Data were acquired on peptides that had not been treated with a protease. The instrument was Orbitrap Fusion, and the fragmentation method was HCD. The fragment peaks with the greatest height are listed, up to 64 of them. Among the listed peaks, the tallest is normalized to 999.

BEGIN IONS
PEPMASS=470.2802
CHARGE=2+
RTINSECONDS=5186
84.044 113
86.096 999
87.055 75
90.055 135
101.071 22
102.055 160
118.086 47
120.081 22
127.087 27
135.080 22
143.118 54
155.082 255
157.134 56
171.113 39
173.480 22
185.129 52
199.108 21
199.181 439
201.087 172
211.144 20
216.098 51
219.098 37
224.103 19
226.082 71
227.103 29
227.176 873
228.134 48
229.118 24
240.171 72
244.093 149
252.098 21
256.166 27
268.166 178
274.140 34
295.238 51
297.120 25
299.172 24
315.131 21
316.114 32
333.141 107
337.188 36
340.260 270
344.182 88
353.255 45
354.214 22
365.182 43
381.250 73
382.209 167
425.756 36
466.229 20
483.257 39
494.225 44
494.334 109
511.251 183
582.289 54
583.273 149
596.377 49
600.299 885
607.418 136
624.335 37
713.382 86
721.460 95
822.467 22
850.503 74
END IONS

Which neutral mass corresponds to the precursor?
The calculation (m/z − 1.00728) × 2 returns 938.546 Da.

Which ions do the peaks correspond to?
* 90.06 = y(1)+
* 219.10 = y(2)+
* 333.14 = y(3)+
* 600.30 = y(6)+
* 713.38 = y(7)+
* 227.18 = b(2)+
* 340.26 = b(3)+
* 494.33 = b(5)+
* 607.42 = b(6)+
* 721.46 = b(7)+
* 850.50 = b(8)+
* 201.09 = y(2)-H2O+
* 315.13 = y(3)-H2O+
* 316.11 = y(3)-NH3+
* 582.29 = y(6)-H2O+
* 583.27 = y(6)-NH3+
* 199.18 = a(2)+
* 127.09 = int PG-CO
* 143.12 = int GI-CO
* 155.08 = int PG
* 171.11 = int GI
* 211.14 = int IP
* 216.10 = int NE-CO
* 226.08 = int NE-H2O
* 228.13 = int IN
* 244.09 = int NE
* 268.17 = int IPG
* 381.25 = int LIPG
* 382.21 = int PGIN
* 511.25 = int PGINE
* 84.04 = imm(E-H2O)
* 86.10 = imm(L/I)
* 87.06 = imm(N)
* 102.06 = imm(E)

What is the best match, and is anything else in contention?
1. ILIPGINEA | confident

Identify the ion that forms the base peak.
The ion at m/z 86.096 is imm(L/I), corresponding to the immonium ion of leucine or isoleucine.

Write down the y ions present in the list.
y1, y2, y3, y6 and y7.

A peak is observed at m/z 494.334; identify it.
Peak m/z 494.334 -> b(5)+: the first 5 residues (ILIPG), charge 1+.

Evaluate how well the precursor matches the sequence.
Theoretical m/z 470.2791; mass error +2.3 ppm.